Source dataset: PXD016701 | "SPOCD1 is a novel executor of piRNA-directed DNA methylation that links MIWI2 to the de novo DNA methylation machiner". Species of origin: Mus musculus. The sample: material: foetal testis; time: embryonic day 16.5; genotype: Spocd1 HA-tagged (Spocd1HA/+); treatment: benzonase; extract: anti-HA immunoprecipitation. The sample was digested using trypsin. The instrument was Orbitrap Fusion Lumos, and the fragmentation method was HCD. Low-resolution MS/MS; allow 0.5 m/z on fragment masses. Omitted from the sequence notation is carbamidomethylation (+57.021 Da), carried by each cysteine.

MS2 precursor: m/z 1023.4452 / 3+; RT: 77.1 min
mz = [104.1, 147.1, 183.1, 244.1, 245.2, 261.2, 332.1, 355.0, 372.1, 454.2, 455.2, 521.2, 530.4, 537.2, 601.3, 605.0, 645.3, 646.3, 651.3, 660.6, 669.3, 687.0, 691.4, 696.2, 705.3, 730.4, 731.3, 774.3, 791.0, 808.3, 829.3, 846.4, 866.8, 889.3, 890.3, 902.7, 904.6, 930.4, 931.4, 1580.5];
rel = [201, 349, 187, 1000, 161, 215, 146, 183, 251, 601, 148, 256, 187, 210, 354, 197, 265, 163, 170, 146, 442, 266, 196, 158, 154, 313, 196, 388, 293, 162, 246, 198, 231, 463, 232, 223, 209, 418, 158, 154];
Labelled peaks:
147.1 y1 +K
244.1 y2 +P
454.2 y4 +PL
601.3 y5 +M(+15.99)
730.4 y6 +E
829.3 y7 +V
930.4 y8 +T
866.8 y16²⁺
645.3 b5
774.3 b6 +E
889.3 b7 +D
605.0 b10²⁺ +STM
669.3 b11²⁺ +E
705.3 b12²⁺ +A
1580.5 b14 +GD
791.0 b14²⁺
904.6 b16²⁺ +QV
104.1 Imm-M
455.2 y4 iso1
890.3 b7 iso1
931.4 y8 iso1
Possible sequences: {"TREEEEDSTMEAGDQVSEDTVEM(+15.99)PLPK": "high"}
Modifications: oxidation on M23
Theoretical neutral mass: 3067.3122 Da
Precursor error: +0.5 ppm
Matched intensity: 65%
From protein: Nucleoprotein TPR (Tpr, F6ZDS4)
Protein positions: 1901-1927
Taxon: Mus musculus
Observed mass: 3067.314 Da
Residues the ladder does not order: T1-E5, S8-M10, G13-D14, Q15-V16, S17-D19, P24-L25